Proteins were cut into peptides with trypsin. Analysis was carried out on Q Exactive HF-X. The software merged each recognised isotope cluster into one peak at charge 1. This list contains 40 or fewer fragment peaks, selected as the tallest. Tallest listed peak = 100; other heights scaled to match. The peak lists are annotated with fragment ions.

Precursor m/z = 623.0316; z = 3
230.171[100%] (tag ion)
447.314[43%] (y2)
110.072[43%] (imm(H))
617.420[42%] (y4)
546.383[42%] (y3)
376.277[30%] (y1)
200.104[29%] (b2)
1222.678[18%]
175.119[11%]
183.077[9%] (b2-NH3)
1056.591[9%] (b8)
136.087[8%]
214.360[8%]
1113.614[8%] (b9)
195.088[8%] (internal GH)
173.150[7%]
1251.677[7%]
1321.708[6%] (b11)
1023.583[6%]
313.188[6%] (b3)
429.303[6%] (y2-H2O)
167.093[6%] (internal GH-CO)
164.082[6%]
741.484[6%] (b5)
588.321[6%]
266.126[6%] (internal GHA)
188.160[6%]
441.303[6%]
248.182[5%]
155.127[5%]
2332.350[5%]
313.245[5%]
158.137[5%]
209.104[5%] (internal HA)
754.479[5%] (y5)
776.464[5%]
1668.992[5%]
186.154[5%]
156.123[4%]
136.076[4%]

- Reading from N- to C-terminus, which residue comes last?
  K (lysine).

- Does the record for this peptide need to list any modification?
  Yes, specifically a TMT 6/10/11-plex tag on K5 and a TMT 6/10/11-plex tag on K14.

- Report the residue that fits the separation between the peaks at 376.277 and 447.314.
  The interval measures 71.037 and matches alanine (A), residue mass 71.037.

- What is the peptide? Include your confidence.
  AQLAK[TMT6plex]AEDGHAVAK[TMT6plex] - 0.99